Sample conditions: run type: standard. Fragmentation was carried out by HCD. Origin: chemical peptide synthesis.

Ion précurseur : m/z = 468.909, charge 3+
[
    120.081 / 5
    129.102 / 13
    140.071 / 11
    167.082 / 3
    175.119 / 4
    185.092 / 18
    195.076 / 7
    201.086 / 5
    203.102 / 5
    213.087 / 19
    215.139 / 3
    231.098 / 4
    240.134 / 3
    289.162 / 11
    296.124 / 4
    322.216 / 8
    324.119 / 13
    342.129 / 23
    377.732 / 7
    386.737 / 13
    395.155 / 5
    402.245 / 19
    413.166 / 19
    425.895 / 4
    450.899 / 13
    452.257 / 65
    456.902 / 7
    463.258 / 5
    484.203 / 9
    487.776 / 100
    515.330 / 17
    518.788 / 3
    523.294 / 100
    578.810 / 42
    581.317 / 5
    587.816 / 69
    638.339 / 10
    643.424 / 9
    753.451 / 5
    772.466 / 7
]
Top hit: ETEAAMEKLINR, probability 0.99
Modified residues: none | Theoretical neutral mass: 1403.7079 Da | Cleavages seen: 11 of 11 | Residues whose order the peaks leave open: none
Ions assigned:
[
    120.081 / 5 unknown
    129.102 / 13 unknown
    140.071 / 11 unknown
    167.082 / 3 unknown
    175.119 / 4 y1
    185.092 / 18 unknown
    195.076 / 7 unknown
    201.086 / 5 int(EA)
    203.102 / 5 a2
    213.087 / 19 b2-H2O
    215.139 / 3 unknown
    231.098 / 4 b2
    240.134 / 3 unknown
    289.162 / 11 y2
    296.124 / 4 unknown
    322.216 / 8 y5^2
    324.119 / 13 unknown
    342.129 / 23 b3-H2O
    377.732 / 7 y6-H2O^2
    386.737 / 13 y6^2
    395.155 / 5 unknown
    402.245 / 19 y3
    413.166 / 19 b4-H2O
    425.895 / 4 y11^3
    450.899 / 13 unknown
    452.257 / 65 y7^2
    456.902 / 7 unknown
    463.258 / 5 unknown
    484.203 / 9 b5-H2O
    487.776 / 100 y8^2
    515.330 / 17 y4
    518.788 / 3 unknown
    523.294 / 100 y9^2
    578.810 / 42 y10-H2O^2
    581.317 / 5 unknown
    587.816 / 69 y10^2
    638.339 / 10 y11^2
    643.424 / 9 y5
    753.451 / 5 unknown
    772.466 / 7 y6
]